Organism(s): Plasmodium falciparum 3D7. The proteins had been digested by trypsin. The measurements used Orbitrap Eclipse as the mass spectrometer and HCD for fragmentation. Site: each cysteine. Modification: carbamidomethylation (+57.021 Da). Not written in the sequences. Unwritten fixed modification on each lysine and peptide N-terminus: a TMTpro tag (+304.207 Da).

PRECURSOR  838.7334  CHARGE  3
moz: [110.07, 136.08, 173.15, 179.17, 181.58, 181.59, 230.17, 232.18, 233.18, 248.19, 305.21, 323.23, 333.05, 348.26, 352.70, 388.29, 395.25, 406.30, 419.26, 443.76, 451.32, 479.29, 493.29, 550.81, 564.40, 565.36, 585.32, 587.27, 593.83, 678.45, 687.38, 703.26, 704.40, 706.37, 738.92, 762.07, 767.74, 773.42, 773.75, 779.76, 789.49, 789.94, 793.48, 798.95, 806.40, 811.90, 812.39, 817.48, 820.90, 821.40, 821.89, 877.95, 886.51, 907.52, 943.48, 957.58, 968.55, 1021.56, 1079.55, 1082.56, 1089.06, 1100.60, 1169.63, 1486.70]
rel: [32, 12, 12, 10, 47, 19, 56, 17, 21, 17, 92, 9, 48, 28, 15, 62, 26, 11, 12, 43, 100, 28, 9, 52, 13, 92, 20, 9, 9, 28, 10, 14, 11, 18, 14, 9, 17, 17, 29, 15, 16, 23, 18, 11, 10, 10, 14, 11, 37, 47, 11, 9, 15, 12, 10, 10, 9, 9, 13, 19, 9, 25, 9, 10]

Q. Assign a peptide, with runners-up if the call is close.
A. {"RENIS(+79.97)VDS(+79.97)QNNDINK": 0.99}

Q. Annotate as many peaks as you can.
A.
mz,ion
305.21,whole tag
352.70,b3^2+
443.76,b5-98^2+
451.32,y1
493.29,b6-98^2+
550.81,b7-98^2+
565.36,y2
678.45,y3
687.38,b3-17
704.40,b3
789.49,a4
793.48,y4
817.48,b4
886.51,b5-98
907.52,y5
1021.56,y6
1100.60,b7-98

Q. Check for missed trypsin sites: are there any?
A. The enzyme failed to cut after R1, giving a count of 1.

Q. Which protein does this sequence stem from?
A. DNA polymerase delta subunit 3 (PF3D7_0527600, C0H4G4), residues 283 to 297.

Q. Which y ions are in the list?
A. y1, y2, y3, y4, y5 and y6.

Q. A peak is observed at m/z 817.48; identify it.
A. m/z: 817.48 | Ion: b4 | Description: the first 4 residues (RENI), charge 1+